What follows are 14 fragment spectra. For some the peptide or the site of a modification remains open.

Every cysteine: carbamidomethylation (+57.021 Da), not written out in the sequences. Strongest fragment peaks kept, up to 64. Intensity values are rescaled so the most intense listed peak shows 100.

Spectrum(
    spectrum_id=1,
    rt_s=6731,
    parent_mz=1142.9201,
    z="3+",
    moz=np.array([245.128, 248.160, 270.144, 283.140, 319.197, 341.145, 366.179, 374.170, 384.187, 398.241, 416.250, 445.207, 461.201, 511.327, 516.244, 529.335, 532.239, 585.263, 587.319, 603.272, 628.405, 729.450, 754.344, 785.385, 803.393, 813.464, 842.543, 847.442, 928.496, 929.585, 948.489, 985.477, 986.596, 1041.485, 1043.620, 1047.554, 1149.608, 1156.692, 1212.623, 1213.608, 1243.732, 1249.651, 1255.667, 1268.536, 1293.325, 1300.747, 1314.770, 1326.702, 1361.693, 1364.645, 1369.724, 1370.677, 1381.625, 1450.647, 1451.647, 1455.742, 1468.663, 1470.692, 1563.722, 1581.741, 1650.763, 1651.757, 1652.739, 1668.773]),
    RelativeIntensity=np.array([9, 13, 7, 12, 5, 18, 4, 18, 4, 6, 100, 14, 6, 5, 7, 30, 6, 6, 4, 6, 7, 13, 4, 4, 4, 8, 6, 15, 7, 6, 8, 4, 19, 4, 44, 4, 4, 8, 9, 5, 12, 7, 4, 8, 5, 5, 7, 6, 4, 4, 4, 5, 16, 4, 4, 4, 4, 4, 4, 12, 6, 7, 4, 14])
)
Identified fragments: y2 (248.160) | y3 (319.197) | y4 (416.250) | y5 (529.335) | y6 (628.405) | y7 (729.450) | y8 (842.543) | y9 (929.585) | y10 (986.596) | y11 (1043.620) | y12 (1156.692) | y13 (1243.732) | y14 (1314.770) | b11 (1268.536) | b12 (1381.625) | b13 (1468.663) | b14 (1581.741) | b15 (1668.773) | y4-H2O (398.241) | y5-H2O (511.327) | b13-H2O (1450.647) | b13-NH3 (1451.647) | b14-H2O (1563.722) | b15-H2O (1650.763) | b15-NH3 (1651.757) | internal PF (245.128) | internal PAT (270.144) | internal PQD (341.145) | internal PFE (374.170) | internal PFEA (445.207) | internal SPFE (461.201) | internal PFEAA (516.244)
Peptide call: [+43.0058]-QLPQDPGCTN[+0.9840]LLSLSPFEAASLGGSLTVLPATK - 0.55 or [+43.0058]-QLPQ[+0.9840]DPGCTNLLSLSPFEAASLGGSLTVLPATK - 0.40
Localization is not certain.
From protein: Ras-responsive element-binding protein 1 (RREB1, Q92766)

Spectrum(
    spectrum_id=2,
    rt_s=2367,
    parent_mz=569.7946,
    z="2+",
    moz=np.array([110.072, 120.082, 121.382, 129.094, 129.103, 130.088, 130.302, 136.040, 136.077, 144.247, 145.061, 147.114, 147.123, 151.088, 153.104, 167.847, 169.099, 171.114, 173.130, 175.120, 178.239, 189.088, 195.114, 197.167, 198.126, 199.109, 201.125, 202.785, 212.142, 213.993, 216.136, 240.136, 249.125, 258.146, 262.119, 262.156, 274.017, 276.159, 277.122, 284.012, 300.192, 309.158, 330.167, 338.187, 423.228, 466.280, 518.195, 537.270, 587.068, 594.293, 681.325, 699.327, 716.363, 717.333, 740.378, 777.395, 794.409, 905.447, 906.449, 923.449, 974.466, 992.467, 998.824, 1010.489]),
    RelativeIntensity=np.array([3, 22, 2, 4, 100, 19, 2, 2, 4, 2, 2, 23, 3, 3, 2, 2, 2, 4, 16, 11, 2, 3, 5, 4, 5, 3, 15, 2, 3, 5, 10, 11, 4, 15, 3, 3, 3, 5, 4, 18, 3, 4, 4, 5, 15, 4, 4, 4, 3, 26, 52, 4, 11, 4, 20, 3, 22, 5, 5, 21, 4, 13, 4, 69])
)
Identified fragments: y1 (147.114) | y2 (276.159) | y3 (423.228) | y4 (537.270) | y5 (594.293) | y6 (681.325) | y7 (794.409) | y8 (923.449) | y9 (1010.489) | b2 (216.136) | b7 (716.363) | b9 (992.467) | y1-H2O (129.103) | y1-NH3 (130.088) | y2-H2O (258.146) | y8-H2O (905.447) | b2-H2O (198.126) | b2-NH3 (199.109) | b7-NH3 (699.327) | b9-H2O (974.466) | internal SG (145.061) | internal LS-CO (173.130) | internal LS (201.125) | internal FE-CO (249.125) | internal NF (262.119) | internal FE (277.122) | internal SEL (330.167) | Imm-F (120.082) | y8-H2O M+1 (906.449)
Peptide call: KSELSGNFEK - 0.99
Calculated monoisotopic mass: 1137.5666 Da; Intensity explained: 76%; Stretches of unproven order: none

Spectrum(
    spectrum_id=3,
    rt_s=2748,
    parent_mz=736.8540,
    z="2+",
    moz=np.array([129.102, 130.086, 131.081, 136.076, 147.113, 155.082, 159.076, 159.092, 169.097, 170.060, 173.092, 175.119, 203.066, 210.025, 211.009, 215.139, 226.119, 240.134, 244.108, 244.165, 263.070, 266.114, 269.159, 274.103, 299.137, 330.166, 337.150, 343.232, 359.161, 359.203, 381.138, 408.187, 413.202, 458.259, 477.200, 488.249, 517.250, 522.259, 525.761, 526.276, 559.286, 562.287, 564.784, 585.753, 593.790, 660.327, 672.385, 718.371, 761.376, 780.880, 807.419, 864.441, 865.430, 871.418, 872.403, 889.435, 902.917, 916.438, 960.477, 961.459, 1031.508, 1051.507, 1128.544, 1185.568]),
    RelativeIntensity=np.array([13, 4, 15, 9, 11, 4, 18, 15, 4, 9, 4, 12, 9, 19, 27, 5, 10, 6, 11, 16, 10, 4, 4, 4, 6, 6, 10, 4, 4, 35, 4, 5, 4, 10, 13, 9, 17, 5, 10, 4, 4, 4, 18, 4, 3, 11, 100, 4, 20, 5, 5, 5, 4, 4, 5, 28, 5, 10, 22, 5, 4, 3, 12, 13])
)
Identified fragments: y1 (175.119) | y3 (359.203) | y4 (488.249) | y5 (559.286) | y6 (660.327) | y7 (761.376) | y8 (889.435) | y9 (960.477) | y10 (1031.508) | y11 (1128.544) | y11²⁺ (564.784) | y12 (1185.568) | b2 (159.076) | y8-H2O (871.418) | y8-NH3 (872.403) | a2 (131.081) | internal GPA (226.119) | internal PAA (240.134)
Peptide call: SAEGPAAQTTAEPSR - 0.99
Calculated monoisotopic mass: 1471.6903 Da; Intensity explained: 36%; From protein: PAS domain-containing serine/threonine-protein kinase (PASK, Q96RG2); Stretches of unproven order: S1-A2, P13-S14

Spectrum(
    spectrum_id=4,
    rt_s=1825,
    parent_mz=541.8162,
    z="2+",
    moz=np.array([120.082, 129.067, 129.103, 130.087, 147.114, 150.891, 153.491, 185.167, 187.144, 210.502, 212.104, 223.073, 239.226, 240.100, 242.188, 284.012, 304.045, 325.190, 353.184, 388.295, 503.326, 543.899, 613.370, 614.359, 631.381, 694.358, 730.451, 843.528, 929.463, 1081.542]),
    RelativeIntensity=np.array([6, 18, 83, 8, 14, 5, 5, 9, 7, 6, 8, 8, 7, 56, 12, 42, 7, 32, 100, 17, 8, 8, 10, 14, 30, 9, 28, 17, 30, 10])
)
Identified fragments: y1 (147.114) | y3 (388.295) | y4 (503.326) | y5 (631.381) | y6 (730.451) | y7 (843.528) | b2 (240.100) | b3 (353.184) | y1-H2O (129.103) | y1-NH3 (130.087) | y5-H2O (613.370) | y5-NH3 (614.359) | b2-NH3 (223.073) | a2 (212.104) | a3 (325.190) | internal LK (242.188)
Peptide call: [-17.0265]-QQLVQDLKK - 0.99
Calculated monoisotopic mass: 1081.6132 Da; Intensity explained: 72%; From protein: C-type lectin domain family 10 member A (CLEC10A, Q8IUN9); Stretches of unproven order: Q1-Q2, L7-K8

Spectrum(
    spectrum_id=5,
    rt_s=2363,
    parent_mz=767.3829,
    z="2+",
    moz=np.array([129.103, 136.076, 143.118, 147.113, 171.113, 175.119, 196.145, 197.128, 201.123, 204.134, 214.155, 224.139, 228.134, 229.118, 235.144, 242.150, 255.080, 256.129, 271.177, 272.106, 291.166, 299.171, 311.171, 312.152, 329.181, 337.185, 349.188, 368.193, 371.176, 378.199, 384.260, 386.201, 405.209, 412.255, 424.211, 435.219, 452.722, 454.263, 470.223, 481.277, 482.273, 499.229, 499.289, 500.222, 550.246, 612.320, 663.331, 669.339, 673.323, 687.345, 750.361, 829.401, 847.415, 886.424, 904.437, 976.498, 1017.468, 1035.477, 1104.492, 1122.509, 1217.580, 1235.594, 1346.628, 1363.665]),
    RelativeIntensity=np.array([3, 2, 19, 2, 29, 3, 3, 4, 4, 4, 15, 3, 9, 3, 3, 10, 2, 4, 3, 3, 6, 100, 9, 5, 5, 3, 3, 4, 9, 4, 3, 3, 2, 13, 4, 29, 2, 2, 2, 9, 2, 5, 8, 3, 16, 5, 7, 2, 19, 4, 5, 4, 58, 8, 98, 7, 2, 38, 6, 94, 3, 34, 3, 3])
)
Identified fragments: y1 (147.113) | y2 (204.134) | y3 (291.166) | y4 (378.199) | y5 (435.219) | y6 (550.246) | y7 (663.331) | y8 (750.361) | y9 (847.415) | y9²⁺ (424.211) | y10 (904.437) | y10²⁺ (452.722) | y11 (1035.477) | y12 (1122.509) | y13 (1235.594) | b2 (171.113) | b3 (299.171) | b4 (412.255) | b5 (499.289) | b7 (687.345) | y1-H2O (129.103) | y9-H2O (829.401) | y10-H2O (886.424) | y11-H2O (1017.468) | y12-H2O (1104.492) | y13-H2O (1217.580) | y14-NH3 (1346.628) | y14-H2O²⁺ (673.323) | b5-H2O (481.277) | b6-H2O (612.320) | b7-H2O (669.339) | a2 (143.118) | a3 (271.177) | a4 (384.260) | internal IS (201.123) | internal QI-CO (214.155) | internal VQ (228.134) | internal LD (229.118) | internal QI (242.150) | internal QIS-H2O (311.171) | internal QIS (329.181) | internal PSLDG (470.223)
Peptide call: AVQISMGPSLDGSSGK - 0.99
Calculated monoisotopic mass: 1532.7505 Da; Intensity explained: 90%; From protein: Cyclic AMP-dependent transcription factor ATF-6 beta (ATF6B, Q99941); Stretches of unproven order: A1-V2

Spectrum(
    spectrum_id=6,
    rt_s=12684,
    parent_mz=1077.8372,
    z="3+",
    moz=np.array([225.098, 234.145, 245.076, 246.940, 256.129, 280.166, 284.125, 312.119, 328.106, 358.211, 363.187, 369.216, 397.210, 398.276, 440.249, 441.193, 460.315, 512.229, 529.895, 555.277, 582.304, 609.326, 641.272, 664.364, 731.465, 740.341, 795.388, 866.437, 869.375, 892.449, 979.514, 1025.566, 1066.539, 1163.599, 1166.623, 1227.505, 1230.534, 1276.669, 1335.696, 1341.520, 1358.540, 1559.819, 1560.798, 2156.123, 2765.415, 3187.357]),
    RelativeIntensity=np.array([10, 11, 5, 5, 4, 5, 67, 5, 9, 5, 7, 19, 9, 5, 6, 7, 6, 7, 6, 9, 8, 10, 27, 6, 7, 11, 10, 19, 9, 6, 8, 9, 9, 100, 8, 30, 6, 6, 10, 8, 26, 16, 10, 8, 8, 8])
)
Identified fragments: y2 (234.145) | y3 (363.187) | y5 (609.326) | y7 (795.388) | y8 (866.437) | y9 (979.514) | y10 (1066.539) | y11 (1163.599) | y11²⁺ (582.304) | y12 (1276.669) | y15 (1559.819) | internal PAD (284.125) | internal PSLA (369.216) | internal PADL (397.210) | internal PSLAA (440.249) | internal PSLAAD (555.277)
Peptide call: EKSHCIAEVENDEMPADLPSLAADFVESK - 0.90
Calculated monoisotopic mass: 3230.4748 Da; Intensity explained: 53%; From protein: Albumin (ALB, P02768); Stretches of unproven order: E1-M14, P15-D17, A23-D24, F25-V26, S28-K29

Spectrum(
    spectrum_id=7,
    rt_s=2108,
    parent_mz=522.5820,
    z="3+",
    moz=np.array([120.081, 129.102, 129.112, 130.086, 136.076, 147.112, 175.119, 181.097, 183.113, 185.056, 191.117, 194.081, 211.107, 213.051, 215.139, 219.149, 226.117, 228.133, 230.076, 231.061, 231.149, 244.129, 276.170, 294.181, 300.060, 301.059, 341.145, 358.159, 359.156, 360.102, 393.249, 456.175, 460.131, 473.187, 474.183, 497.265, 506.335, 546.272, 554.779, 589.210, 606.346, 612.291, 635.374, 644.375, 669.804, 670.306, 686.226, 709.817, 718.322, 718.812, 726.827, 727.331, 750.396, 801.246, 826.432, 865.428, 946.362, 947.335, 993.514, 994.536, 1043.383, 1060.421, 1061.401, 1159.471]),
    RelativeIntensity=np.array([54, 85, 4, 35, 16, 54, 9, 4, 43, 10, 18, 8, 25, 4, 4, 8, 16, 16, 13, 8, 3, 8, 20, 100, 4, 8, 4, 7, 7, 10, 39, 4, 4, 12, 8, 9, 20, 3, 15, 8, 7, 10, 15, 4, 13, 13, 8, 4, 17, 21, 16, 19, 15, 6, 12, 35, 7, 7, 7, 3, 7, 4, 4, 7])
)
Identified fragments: y1 (147.112) | y2 (294.181) | y3 (393.249) | y4 (506.335) | y5 (635.374) | y6 (750.396) | y7 (865.428) | y8 (993.514) | y8²⁺ (497.265) | y9²⁺ (554.779) | y10²⁺ (612.291) | y11²⁺ (669.804) | y12²⁺ (726.827) | b2 (228.133) | y1-H2O (129.102) | y1-NH3 (130.086) | y2-H2O (276.170) | b2-NH3 (211.107) | b9-NH3 (1043.383) | internal ND (230.076) | internal DD (231.061) | internal DK (244.129) | internal DEI (358.159) | internal DDK (359.156) | internal DDE (360.102) | internal NDDD (460.131) | internal DDEI (473.187) | internal DDDK (474.183) | Imm-F (120.081) | y11²⁺ M+1 (670.306) | y12²⁺ M+1 (727.331)
Peptide call: LNDDDKDDEIVFK - 0.99
Calculated monoisotopic mass: 1564.7257 Da; Intensity explained: 71%; From protein: MKI67 FHA domain-interacting nucleolar phosphoprotein (NIFK, Q9BYG3); Stretches of unproven order: none

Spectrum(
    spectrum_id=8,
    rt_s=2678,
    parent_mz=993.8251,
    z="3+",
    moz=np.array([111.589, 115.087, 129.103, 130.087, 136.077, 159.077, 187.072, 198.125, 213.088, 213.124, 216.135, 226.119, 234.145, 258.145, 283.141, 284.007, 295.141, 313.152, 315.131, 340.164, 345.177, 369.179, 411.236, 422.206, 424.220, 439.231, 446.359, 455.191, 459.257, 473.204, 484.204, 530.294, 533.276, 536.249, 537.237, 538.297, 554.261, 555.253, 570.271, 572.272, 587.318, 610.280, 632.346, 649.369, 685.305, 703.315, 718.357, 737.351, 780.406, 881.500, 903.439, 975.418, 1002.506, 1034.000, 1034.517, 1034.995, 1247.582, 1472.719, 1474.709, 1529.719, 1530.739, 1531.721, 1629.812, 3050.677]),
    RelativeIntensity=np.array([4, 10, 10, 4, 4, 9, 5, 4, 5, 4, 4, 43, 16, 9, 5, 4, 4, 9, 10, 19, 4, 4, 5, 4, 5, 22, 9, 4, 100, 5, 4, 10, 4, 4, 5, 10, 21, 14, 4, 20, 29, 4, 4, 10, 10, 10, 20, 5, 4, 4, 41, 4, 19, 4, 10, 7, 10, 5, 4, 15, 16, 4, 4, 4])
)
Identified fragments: y2 (234.145) | y4 (459.257) | y5 (530.294) | y6 (587.318) | y7 (718.357) | y9 (903.439) | y10 (1002.506) | y13 (1247.582) | y15 (1472.719) | y16 (1529.719) | y21²⁺ (1034.000) | b2 (187.072) | b3 (315.131) | b5 (473.204) | b6 (572.272) | b7 (703.315) | y1-H2O (129.103) | y1-NH3 (130.087) | y2-H2O (216.135) | y3-NH3 (345.177) | b5-H2O (455.191) | b6-H2O (554.261) | b7-H2O (685.305) | a2 (159.077) | internal PQ-CO (198.125) | internal PQ (226.119) | internal TGV (258.145) | internal GPQ (283.141) | internal PQS-H2O (295.141) | internal PQS (313.152) | internal PQN (340.164) | internal PQNV (439.231) | internal PQNVV (538.297) | internal PQGGMV (570.271) | internal PLPQNV (649.369)
Peptide call: N[+0.9840]AQTGVMPLPQNVVGPQGGMVGQMGAPQSK - 0.95
Calculated monoisotopic mass: 2978.4412 Da; Intensity explained: 76%; From protein: Stromal membrane-associated protein 1 (SMAP1, Q8IYB5); Stretches of unproven order: N1-A2, T4-G5, P8-L9, P10-V14, P16-Q17, G18-M20, G22-Q23, P27-Q28, S29-K30

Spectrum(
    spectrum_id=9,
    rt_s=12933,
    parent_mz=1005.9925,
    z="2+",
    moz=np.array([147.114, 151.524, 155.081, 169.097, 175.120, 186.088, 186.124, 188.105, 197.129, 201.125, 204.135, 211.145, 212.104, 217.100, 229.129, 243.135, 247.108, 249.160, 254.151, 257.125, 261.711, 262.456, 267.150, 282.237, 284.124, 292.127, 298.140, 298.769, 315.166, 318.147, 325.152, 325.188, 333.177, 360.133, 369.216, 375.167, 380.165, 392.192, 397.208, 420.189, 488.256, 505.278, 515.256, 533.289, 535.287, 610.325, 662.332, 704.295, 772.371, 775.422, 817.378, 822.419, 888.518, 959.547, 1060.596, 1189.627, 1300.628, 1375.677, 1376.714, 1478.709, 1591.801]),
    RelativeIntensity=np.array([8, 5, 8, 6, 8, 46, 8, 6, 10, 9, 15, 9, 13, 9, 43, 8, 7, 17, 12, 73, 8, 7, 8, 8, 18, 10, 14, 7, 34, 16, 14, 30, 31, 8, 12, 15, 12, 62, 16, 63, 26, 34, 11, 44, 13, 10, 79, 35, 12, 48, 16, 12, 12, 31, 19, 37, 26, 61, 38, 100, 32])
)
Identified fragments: y1 (147.114) | y2 (204.135) | y3 (333.177) | y5 (533.289) | y6 (662.332) | y7 (775.422) | y8 (888.518) | y9 (959.547) | y10 (1060.596) | y11 (1189.627) | y13 (1375.677) | b14 (1478.709) | y2-H2O (186.124) | y3-H2O (315.166)
Peptide call: AGAYICGEETALIESIEGK - 0.99
Calculated monoisotopic mass: 2009.9616 Da; Intensity explained: 38%; From protein: NADH dehydrogenase [ubiquinone] flavoprotein 1, mitochondrial (NDUFV1, P49821); Stretches of unproven order: A1-C6, G7-E8, S15-I16

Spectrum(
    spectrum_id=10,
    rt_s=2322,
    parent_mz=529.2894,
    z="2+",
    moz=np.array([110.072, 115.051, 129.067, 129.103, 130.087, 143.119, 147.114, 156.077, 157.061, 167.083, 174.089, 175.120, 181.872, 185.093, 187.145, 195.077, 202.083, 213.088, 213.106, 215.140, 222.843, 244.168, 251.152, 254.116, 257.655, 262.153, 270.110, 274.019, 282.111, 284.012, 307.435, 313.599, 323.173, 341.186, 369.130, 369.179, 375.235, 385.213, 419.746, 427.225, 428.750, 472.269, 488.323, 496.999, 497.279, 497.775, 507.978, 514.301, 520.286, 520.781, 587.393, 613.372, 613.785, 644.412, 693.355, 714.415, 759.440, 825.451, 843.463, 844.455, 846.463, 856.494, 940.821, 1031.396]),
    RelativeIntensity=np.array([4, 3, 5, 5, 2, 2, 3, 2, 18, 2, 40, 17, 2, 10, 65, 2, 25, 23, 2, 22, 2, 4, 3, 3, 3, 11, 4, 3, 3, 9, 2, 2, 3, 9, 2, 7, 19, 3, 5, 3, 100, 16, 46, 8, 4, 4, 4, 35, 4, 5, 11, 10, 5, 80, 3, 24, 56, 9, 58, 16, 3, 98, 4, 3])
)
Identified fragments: y1 (175.120) | y2 (262.153) | y3 (375.235) | y4 (488.323) | y5 (587.393) | y6 (644.412) | y7 (759.440) | y8 (856.494) | y8²⁺ (428.750) | y9²⁺ (472.269) | b2 (202.083) | y8-H2O²⁺ (419.746) | b3-NH3 (282.111) | a2 (174.089) | precursor-H2O²⁺ (520.286) | precursor-NH3²⁺ (520.781) | internal SP-H2O (167.083) | internal SP (185.093) | internal PN[+0.9840] (213.088) | internal PN[+0.9840]G (270.110) | internal PN[+0.9840]GV (369.179) | internal N[+0.9840]GVL (385.213)
Peptide call: NSPN[+0.9840]GVLLSR - 0.99
Calculated monoisotopic mass: 1056.5564 Da; Intensity explained: 61%; From protein: Semaphorin-6D (SEMA6D, Q8NFY4); Stretches of unproven order: none

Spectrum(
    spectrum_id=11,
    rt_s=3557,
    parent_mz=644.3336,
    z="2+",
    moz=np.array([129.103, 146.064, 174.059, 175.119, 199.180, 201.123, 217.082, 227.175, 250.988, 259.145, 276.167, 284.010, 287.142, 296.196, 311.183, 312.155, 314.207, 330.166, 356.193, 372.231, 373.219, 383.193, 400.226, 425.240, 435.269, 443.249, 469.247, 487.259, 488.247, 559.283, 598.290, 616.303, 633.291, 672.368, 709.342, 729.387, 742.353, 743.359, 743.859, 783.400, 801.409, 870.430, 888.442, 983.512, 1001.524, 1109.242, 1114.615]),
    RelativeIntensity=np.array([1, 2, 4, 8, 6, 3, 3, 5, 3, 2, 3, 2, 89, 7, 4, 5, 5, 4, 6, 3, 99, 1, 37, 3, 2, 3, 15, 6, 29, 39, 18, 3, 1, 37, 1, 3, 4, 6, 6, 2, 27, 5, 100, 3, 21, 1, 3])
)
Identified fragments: y1 (175.119) | y2 (276.167) | y3 (373.219) | y4 (488.247) | y5 (559.283) | y6 (672.368) | y7 (801.409) | y8 (888.442) | y9 (1001.524) | y10 (1114.615) | b1 (174.059) | b2 (287.142) | b3 (400.226) | b4 (487.259) | b5 (616.303) | b6 (729.387) | y3-NH3 (356.193) | y7-H2O (783.400) | y8-H2O (870.430) | y9-H2O (983.512) | b4-H2O (469.247) | b5-H2O (598.290) | a1 (146.064) | a2 (259.145) | a3 (372.231) | internal LL-CO (199.180) | internal LS (201.123) | internal SE (217.082) | internal LL (227.175) | internal LLS-H2O (296.196) | internal LSE-H2O (312.155) | internal LLS (314.207) | internal LSE (330.166) | internal LLSE (443.249)
Peptide call: [+42.0106]-MLLSEIADPTR - 0.99
Calculated monoisotopic mass: 1286.6540 Da; Intensity explained: 94%; From protein: Cyclic AMP-dependent transcription factor ATF-6 beta (ATF6B, Q99941); Stretches of unproven order: none

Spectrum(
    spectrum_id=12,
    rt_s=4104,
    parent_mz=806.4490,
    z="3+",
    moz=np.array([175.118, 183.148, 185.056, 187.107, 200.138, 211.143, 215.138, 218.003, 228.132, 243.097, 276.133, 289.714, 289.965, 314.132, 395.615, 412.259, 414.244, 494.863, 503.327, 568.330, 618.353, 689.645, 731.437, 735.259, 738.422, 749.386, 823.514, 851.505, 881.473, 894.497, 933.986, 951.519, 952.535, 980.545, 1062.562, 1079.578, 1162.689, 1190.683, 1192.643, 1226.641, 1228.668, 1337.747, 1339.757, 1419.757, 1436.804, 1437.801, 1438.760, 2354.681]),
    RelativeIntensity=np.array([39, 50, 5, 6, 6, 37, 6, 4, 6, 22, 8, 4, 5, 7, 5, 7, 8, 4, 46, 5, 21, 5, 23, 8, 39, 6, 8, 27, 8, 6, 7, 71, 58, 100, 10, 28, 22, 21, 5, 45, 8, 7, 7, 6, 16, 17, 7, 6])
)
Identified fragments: y1 (175.118) | y4 (503.327) | y5 (618.353) | y6 (731.437) | y7 (894.497) | y8 (951.519) | y9 (1079.578) | y10 (1226.641) | b4 (414.244) | b7 (738.422) | b8 (851.505) | b9 (980.545) | b11 (1190.683) | b12 (1337.747) | y3-NH3²⁺ (200.138) | y12-NH3 (1419.757) | a8 (823.514) | a11 (1162.689) | internal PI-CO (183.148) | internal PI (211.143) | internal IN (228.132) | internal FQ (276.133)
Peptide call: VGTRPINLEPIFQGYIDSLKR as its M+1 isotope - 0.90
Calculated monoisotopic mass: 2415.3274 Da; Intensity explained: 72%; From protein: Keratin, type II cytoskeletal 2 epidermal (KRT2, P35908); Stretches of unproven order: V1-R4, P5-N7, P10-I11, S18-K20

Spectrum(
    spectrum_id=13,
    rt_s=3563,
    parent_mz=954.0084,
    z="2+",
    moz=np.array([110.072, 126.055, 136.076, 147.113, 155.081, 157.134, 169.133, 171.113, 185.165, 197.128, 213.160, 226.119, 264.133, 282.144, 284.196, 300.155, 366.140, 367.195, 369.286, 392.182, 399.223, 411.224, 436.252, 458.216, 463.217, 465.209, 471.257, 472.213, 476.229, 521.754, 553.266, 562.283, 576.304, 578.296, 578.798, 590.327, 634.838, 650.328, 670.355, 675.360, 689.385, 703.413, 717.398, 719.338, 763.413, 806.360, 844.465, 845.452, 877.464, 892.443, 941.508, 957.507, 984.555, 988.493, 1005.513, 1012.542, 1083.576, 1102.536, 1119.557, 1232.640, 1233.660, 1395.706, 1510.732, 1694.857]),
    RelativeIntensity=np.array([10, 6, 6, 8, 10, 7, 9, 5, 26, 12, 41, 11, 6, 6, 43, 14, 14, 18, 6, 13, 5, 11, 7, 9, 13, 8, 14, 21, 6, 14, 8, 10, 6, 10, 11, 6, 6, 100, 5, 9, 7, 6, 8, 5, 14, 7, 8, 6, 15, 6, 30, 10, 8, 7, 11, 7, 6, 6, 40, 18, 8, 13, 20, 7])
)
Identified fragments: y1 (147.113) | y3 (367.195) | y5 (650.328) | y6 (763.413) | y8 (1005.513) | y9 (1119.557) | y10 (1232.640) | y11 (1395.706) | y12 (1510.732) | y14 (1694.857) | b2 (213.160) | b3 (284.196) | y8-NH3 (988.493) | y9-NH3 (1102.536) | b9-H2O (1012.542) | a2 (185.165) | internal VA (171.113) | internal AID (300.155) | internal IDY (392.182) | internal VAID (399.223) | internal AIDY (463.217) | Imm-Y (136.076)
Peptide call: LVAIDYINQNLPWGYK - 0.99
Calculated monoisotopic mass: 1905.9989 Da; Intensity explained: 53%; From protein: Alpha-2-HS-glycoprotein (AHSG, P02765); Stretches of unproven order: L1-V2, Q9-N10, P12-W13, G14-Y15

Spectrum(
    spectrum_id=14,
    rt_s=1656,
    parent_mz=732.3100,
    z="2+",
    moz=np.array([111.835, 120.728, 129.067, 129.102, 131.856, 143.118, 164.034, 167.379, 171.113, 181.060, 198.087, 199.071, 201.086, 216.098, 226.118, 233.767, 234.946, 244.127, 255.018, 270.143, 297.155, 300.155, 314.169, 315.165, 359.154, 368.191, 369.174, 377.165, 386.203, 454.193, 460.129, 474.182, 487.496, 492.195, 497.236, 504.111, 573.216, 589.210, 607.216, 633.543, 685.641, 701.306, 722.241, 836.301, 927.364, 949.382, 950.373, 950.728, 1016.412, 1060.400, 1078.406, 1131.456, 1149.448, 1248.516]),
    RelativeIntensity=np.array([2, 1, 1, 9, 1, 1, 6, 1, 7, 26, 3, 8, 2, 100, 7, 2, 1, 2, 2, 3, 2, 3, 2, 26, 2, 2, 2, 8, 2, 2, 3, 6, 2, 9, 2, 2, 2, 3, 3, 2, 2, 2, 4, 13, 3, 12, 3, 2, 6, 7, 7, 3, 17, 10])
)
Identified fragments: y3 (377.165) | y4 (492.195) | y5 (607.216) | y6 (722.241) | y7 (836.301) | y8 (949.382) | y9 (1078.406) | y10 (1149.448) | y11 (1248.516) | b2 (216.098) | b3 (315.165) | b4 (386.203) | y3-H2O (359.154) | y4-H2O (474.182) | y5-H2O (589.210) | y9-H2O (1060.400) | y10-H2O (1131.456) | b2-H2O (198.087) | b2-NH3 (199.071) | b3-H2O (297.155) | b4-H2O (368.191) | b4-NH3 (369.174) | b5-H2O (497.236) | internal VA-CO (143.118) | internal VA (171.113) | internal AE (201.086) | internal DK (244.127) | internal VAE (300.155) | internal AEL (314.169) | internal NDDD (460.129)
Peptide call: SQVAELNDDDKDD - 0.99
Calculated monoisotopic mass: 1462.6060 Da; Intensity explained: 75%; From protein: MKI67 FHA domain-interacting nucleolar phosphoprotein (NIFK, Q9BYG3); Stretches of unproven order: S1-Q2, K11-D13

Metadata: Taxon: Homo sapiens. MS2 fragmentation method: HCD.